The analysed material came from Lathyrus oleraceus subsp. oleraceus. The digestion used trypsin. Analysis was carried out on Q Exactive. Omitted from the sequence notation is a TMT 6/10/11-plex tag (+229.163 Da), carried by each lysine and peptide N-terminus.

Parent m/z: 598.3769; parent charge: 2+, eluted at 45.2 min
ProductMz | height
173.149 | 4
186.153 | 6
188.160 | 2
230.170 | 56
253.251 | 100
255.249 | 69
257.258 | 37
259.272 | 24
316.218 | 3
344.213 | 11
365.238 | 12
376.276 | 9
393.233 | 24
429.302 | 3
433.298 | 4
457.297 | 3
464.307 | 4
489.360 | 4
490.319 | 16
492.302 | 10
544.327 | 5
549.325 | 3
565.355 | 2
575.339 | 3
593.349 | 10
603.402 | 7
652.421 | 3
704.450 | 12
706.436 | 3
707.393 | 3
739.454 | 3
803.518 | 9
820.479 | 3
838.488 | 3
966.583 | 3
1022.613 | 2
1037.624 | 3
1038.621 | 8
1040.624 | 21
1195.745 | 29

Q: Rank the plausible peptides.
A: YVTLGGK
Probability correct: 99%

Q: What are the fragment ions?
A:
- cleaved tag, 230.170
- y5-17(2+), 344.213
- a1, 365.238
- y1, 376.276
- b1, 393.233
- y2, 433.298
- a2, 464.307
- y3, 490.319
- b2, 492.302
- a3, 565.355
- b3-18, 575.339
- b3, 593.349
- y4, 603.402
- y5, 704.450
- b4, 706.436
- y6, 803.518
- b6, 820.479
- p, 1195.745

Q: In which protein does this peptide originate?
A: Ras- protein rabc1 (KIW84_061139, A0A9D4W255, Pisum sativum), residues 56 to 62.

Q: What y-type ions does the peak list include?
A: y1, y2, y3, y4, y5 and y6.

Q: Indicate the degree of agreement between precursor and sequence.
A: Using the theoretical m/z of 598.3762, one obtains an error of +1.2 ppm.